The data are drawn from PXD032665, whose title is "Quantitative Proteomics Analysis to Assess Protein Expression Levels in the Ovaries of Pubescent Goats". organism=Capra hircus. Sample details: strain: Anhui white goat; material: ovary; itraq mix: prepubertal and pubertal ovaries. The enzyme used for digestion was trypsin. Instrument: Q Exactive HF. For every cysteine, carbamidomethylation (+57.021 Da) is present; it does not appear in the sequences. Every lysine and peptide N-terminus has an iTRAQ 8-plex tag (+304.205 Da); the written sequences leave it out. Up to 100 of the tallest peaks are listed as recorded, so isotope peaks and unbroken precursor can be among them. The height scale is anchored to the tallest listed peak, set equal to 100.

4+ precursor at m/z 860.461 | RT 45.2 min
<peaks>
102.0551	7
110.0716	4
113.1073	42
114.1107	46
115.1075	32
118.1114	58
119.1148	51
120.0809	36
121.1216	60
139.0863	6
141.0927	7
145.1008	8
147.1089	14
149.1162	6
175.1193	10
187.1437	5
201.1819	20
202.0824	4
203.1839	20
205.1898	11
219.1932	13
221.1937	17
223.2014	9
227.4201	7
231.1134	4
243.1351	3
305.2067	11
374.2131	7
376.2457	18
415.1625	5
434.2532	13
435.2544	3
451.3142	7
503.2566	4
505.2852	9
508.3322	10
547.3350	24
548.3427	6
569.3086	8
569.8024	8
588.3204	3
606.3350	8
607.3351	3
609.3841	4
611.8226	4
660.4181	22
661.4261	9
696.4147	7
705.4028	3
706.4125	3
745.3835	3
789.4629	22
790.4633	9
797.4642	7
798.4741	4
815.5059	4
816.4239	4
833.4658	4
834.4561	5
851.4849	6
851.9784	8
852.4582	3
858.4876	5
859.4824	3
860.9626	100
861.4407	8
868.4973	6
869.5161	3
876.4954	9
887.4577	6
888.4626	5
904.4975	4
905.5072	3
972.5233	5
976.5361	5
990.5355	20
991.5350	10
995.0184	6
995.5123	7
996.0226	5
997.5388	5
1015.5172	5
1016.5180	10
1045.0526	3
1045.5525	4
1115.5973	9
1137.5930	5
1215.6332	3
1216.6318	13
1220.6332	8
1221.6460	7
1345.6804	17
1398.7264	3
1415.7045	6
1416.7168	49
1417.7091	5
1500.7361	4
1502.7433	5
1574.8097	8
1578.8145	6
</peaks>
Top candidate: ELLESNFTLVGDDGTNKEATSTGK
Probability: 99%
Molecular formula: C127[13C]21H244N37[15N]3O52; Calculated monoisotopic mass: 3437.8294 Da; Explained intensity: 50%; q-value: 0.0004; Source protein: PAT complex subunit CCDC47 (CCDC47, A0A452FIW1); Protein positions: 173-196; Order not fixed by the main ion series: T8-V10, G11-D12, G14-K17
Fragment assignments:
m/z 102.0551: E immonium
m/z 113.1073: reporter ion
m/z 114.1107: reporter ion
m/z 115.1075: reporter ion
m/z 118.1114: reporter ion
m/z 119.1148: reporter ion
m/z 121.1216: reporter ion
m/z 434.2532: b1
m/z 435.2544: b1 13C
m/z 451.3142: y1
m/z 508.3322: y2
m/z 547.3350: b2
m/z 548.3427: b2 13C
m/z 606.3350: y12+++
m/z 609.3841: y3
m/z 660.4181: b3
m/z 661.4261: b3 13C
m/z 696.4147: y4
m/z 706.4125: y8-H2O++
m/z 789.4629: b4
m/z 790.4633: b4 13C
m/z 797.4642: y5
m/z 798.4741: y5 13C
m/z 851.4849: y11++
m/z 858.4876: b5-H2O
m/z 868.4973: y6
m/z 876.4954: b5
m/z 972.5233: b6-H2O
m/z 990.5355: b6
m/z 991.5350: b6 13C
m/z 995.0184: y14++
m/z 995.5123: y14++ 13C
m/z 996.0226: y14++ 13C2
m/z 997.5388: y7
m/z 1137.5930: b7
m/z 1216.6318: y18-NH3++
m/z 1220.6332: b8-H2O
m/z 1221.6460: b8-H2O 13C
m/z 1415.7045: b21++